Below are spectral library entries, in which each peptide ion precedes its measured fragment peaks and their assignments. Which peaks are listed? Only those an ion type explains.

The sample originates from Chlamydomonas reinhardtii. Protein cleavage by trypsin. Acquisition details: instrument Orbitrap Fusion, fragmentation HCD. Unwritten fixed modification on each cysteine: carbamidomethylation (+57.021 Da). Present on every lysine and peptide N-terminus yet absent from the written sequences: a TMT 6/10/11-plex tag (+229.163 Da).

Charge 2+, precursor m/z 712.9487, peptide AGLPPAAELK
230.170(0.19) whole tag
273.213(0.05) a1
301.208(0.08) b1
358.229(0.19) b2
376.276(0.14) y1
429.269(0.03) y6++
443.319(0.27) a3
466.229(0.02) int(PPAAE)
471.314(0.65) b3
472.330(0.06) y2-NH3
477.796(0.23) y7++
482.261(0.02) int(PAAEL)
489.361(0.12) y2
568.365(0.03) b4
579.318(0.03) int(PPAAEL)
689.441(0.05) y4
704.434(0.03) precursor-NH3++
736.459(0.03) b6
760.476(0.03) y5
807.490(0.02) b7
857.533(0.19) y6
936.544(0.09) b8
954.584(1.00) y7
1049.627(0.04) b9
1067.659(0.04) y8
1124.687(0.08) y9
How sure: 0.99

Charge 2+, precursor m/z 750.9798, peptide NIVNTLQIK
230.170(1.00) whole tag
316.218(0.08) a1
344.213(0.56) b1
376.276(0.98) y1
429.303(0.26) a2
457.298(0.70) b2
489.363(0.37) y2
539.338(0.08) b3-NH3
556.368(0.55) b3
600.398(0.07) y3-NH3
617.420(0.37) y3
670.409(0.35) b4
741.979(0.27) precursor-H2O++
742.469(0.89) precursor-NH3++
771.458(0.36) b5
831.555(0.31) y5
884.541(0.40) b6
928.578(0.08) y6-NH3
945.593(0.71) y6
1012.602(0.50) b7
1044.661(0.69) y7
1125.687(0.32) b8
1157.755(0.29) y8
How sure: 0.99

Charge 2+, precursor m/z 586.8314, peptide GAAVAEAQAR
158.092(0.15) y1-NH3
175.119(0.72) y1
229.129(0.18) y2-NH3
230.170(0.66) whole tag
287.189(0.22) b1
330.234(0.12) a2
358.231(0.17) b2
429.267(0.34) b3
445.253(0.69) y4
500.342(0.12) a4
528.337(0.55) b4
578.330(0.35) precursor-NH3++
599.375(0.56) b5
645.334(0.28) y6
700.419(0.18) a6
728.416(1.00) b6
744.399(0.21) y7
799.451(0.48) b7
815.439(0.27) y8
886.469(0.15) y9
927.510(0.33) b8
998.541(0.26) b9
How sure: 0.99